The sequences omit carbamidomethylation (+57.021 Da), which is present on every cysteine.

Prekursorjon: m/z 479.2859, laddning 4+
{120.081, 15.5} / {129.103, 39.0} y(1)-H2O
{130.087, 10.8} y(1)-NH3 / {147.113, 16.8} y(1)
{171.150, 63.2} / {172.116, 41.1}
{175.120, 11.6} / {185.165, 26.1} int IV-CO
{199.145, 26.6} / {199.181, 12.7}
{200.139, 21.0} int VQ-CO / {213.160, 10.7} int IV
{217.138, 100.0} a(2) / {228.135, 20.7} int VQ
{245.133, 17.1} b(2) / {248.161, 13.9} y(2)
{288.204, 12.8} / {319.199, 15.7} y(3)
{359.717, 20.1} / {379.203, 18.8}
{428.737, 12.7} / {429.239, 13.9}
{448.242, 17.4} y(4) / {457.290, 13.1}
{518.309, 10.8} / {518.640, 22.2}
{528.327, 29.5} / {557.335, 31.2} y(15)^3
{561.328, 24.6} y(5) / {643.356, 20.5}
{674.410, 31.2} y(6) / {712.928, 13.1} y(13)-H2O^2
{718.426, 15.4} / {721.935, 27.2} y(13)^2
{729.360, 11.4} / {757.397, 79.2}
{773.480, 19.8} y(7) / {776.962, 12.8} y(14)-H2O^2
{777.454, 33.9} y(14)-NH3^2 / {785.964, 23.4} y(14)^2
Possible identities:
  MIVQENKGLKVLIEATK (confidence 99%)
PTMs: none; Precursor error: +6.5 ppm; Intensity explained: 54%; Precursor neutral mass: 1913.114 Da

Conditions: This sample is of Homo sapiens origin. Protein cleavage by trypsin. Frag. method: HCD.